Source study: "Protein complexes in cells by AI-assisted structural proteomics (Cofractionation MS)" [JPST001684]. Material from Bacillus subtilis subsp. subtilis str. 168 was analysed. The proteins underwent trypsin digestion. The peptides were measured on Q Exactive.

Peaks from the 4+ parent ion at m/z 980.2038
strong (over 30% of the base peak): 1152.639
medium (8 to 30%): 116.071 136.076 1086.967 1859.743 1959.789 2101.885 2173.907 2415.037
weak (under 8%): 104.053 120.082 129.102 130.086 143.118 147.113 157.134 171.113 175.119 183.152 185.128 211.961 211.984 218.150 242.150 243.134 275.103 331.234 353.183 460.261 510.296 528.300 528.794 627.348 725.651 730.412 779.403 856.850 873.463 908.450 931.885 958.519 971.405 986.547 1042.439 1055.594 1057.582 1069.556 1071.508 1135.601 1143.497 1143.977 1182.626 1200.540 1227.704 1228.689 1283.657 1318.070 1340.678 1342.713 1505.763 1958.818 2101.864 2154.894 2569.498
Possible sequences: {"EREAGNDEAHLMDEDFVE(me)ALEYGMPPTGGLGIGIDR": "low"}
Measured neutral mass: 3916.786 Da
Assigned peaks: 104.05: imm. M, 120.08: imm. F, 136.08: imm. Y, 143.12: internal GL-CO, 157.13: internal AL-CO, 171.11: internal GL, 175.12: y1, 185.13: internal AL, 243.13: internal VE(me), 353.18: internal PPTG, 528.30: y11^2+, 856.85: b15^2+, 873.46: y17^2+, 958.52: y10, 971.41: b17-NH3^2+, 1042.44: b18-H2O^2+, 1055.59: y11, 1086.97: b19^2+, 1135.60: y12-NH3, 1143.50: b20^2+, 1152.64: y12, 1283.66: y13, 1318.07: b23^2+, 1340.68: y14, 1859.74: b16, 1958.82: b17, 2101.89: b18, 2154.89: b19-H2O, 2415.04: b21